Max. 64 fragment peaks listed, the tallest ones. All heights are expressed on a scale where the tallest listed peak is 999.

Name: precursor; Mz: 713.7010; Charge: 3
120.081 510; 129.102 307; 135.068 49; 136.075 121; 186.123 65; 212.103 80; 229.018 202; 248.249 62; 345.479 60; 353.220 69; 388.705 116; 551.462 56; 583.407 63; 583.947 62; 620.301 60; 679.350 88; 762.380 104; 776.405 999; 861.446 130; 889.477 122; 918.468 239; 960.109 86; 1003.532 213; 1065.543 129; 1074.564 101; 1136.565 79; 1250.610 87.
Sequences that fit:
* KNLE(cam)GYVGFANLPNQVYR (prob. 30%)
* K(cam)NLEGYVGFANLPNQVYR (prob. 25%)
* (cam)-KNLEGYVGFANLPNQVYR (prob. 20%)
* something unlisted (prob. 25%)
Localization is not certain.
Neutral mass: 2138.081 Da
Peak annotations (first sequence): 679.350 -> y5 | 776.405 -> y6 | 388.705 -> y6^2 | 889.477 -> y7 | 1003.532 -> y8 | 1074.564 -> y9 | 762.380 -> b6 | 861.446 -> b7 | 918.468 -> b8 | 1065.543 -> b9 | 1136.565 -> b10 | 1250.610 -> b11 | 212.103 -> int. PN | 120.081 -> Imm-F | 136.075 -> Imm-Y

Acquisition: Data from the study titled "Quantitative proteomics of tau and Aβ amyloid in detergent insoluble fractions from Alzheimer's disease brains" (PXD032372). The sample was sourced from Homo sapiens. Conditions of this sample: material: frontal cortex; clinical group: Alzheimer's disease. The proteins were cleaved with Lys-N. MS2 spectra: HCD, acquired on Orbitrap Eclipse.